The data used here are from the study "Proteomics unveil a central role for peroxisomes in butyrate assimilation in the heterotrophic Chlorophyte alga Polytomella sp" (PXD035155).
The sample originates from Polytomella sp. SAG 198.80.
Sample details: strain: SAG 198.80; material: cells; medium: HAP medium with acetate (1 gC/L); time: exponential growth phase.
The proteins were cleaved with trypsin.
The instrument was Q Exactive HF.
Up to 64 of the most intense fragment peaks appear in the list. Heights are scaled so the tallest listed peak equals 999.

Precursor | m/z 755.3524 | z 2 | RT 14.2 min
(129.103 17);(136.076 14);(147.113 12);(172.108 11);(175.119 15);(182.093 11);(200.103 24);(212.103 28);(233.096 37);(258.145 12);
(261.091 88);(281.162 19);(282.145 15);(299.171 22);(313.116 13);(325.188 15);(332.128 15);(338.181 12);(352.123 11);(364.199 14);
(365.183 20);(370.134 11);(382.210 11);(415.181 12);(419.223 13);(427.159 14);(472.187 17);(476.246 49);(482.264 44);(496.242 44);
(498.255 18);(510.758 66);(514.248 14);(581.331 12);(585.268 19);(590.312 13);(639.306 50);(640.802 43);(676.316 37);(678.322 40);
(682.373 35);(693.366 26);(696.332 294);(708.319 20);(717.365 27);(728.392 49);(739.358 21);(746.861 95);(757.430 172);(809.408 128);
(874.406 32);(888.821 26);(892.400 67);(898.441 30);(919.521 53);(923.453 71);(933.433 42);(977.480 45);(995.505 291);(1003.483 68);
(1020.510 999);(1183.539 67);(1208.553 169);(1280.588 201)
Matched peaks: [(147.113, "y1"), (419.223, "y4"), (476.246, "y5"), (639.306, "y6"), (696.332, "y7"), (809.408, "y8"), (923.453, "y9"), (1020.510, "y10"), (510.758, "y10++"), (1183.539, "y11"), (1280.588, "y12"), (640.802, "y12++"), (676.316, "y13++"), (129.103, "y1-H2O"), (678.322, "y7-H2O"), (1003.483, "y10-NH3"), (212.103, "b3-H2O"), (472.187, "b5-H2O"), (233.096, "int. PM(+31.99)-CO"), (261.091, "int. PM(+31.99)"), (325.188, "int. PNI"), (332.128, "int. APM(+31.99)"), (382.210, "int. PNIG"), (585.268, "int. PM(+31.99)PNI"), (136.076, "imm. Y")]
Assignment: GTAPM(+31.99)PNIGYGSNAK
P(correct): 0.90
Chemical formula: C63H100N18O23S
Calculated mass: 1508.6929 Da
Share of listed intensity explained: 60%
Bond coverage: 11 of 14
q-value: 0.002
Protein match: 60S ribosomal protein L32 (PPAR00522_LOCUS6170, A0A7S0UUS7)
Protein positions: 49-63
Observed mass: 1508.690 Da